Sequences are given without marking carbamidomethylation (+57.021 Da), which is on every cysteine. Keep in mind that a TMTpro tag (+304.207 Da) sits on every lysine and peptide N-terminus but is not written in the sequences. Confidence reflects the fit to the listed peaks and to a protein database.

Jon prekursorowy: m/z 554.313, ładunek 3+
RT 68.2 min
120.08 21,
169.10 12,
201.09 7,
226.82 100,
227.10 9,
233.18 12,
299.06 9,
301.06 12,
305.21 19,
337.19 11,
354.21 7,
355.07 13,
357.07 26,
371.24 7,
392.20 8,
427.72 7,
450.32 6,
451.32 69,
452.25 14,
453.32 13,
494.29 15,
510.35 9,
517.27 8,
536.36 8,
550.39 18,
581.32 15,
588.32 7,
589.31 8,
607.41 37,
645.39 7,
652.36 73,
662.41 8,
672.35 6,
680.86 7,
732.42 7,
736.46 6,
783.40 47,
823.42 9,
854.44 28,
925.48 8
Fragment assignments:
- y1 +K, 451.32
- y2 +V, 550.39
- y3 +G, 607.41
- y4 +E, 736.46
- b2 +FQ(+0.98), 581.32
- b3 +A, 652.36
- b4 +M, 783.40
- b5 +A, 854.44
- b6 +A, 925.48
- internal Q(+0.98)A, 201.09
- immonium F, 120.08
- tag ion, 305.21
Match: FQ(+0.98)AMAAEGVK, 0.98
Chemical formula: C62[13C]14H123N13[15N]4O21S; Theoretical neutral mass: 1659.9151 Da; Intensity explained: 49%; Backbone bonds with an ion: 8 of 9; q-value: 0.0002; Precursor neutral mass: 1659.917 Da

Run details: Proteolysis: trypsin. Measured on Orbitrap Fusion Lumos.